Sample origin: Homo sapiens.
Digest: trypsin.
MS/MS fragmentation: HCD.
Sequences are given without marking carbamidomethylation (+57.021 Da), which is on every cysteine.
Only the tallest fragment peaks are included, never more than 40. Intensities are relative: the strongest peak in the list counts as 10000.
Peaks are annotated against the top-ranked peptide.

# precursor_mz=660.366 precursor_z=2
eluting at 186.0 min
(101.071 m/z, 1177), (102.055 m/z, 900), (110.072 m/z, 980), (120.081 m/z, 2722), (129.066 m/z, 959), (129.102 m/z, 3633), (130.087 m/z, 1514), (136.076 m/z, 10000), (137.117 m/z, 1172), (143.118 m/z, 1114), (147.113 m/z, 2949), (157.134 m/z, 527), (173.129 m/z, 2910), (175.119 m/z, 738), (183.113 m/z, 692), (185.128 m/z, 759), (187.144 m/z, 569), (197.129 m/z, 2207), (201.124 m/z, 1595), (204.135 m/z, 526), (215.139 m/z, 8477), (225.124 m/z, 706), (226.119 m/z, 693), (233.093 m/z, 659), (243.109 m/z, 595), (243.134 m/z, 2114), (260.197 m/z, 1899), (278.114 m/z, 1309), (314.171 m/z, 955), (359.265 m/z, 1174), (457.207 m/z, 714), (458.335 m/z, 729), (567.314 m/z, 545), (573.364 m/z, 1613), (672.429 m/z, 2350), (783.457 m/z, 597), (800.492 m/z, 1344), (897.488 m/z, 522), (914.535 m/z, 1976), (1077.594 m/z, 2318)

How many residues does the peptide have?
Peptide length = 11 residues.

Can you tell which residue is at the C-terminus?
Lysine, symbol K.

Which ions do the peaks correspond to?
147.113,y1 +K
260.197,y2 +L
359.265,y3 +V
458.335,y4 +V
573.364,y5 +N(deam)
672.429,y6 +V
800.492,y7 +Q
914.535,y8 +N
1077.594,y9 +Y
243.134,b2 +EI
129.102,y1-H2O
130.087,y1-NH3
783.457,y7-NH3
225.124,b2-H2O
102.055,a1
215.139,a2
243.109,internal NQ
278.114,internal YN
314.171,internal VN(deam)V
457.207,internal NQVN(deam)
101.071,imm. Q
136.076,imm. Y

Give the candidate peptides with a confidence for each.
EIYNQVN(deam)VVLK [99%]

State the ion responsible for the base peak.
The peak at m/z 136.076 is imm. Y: the immonium ion of tyrosine.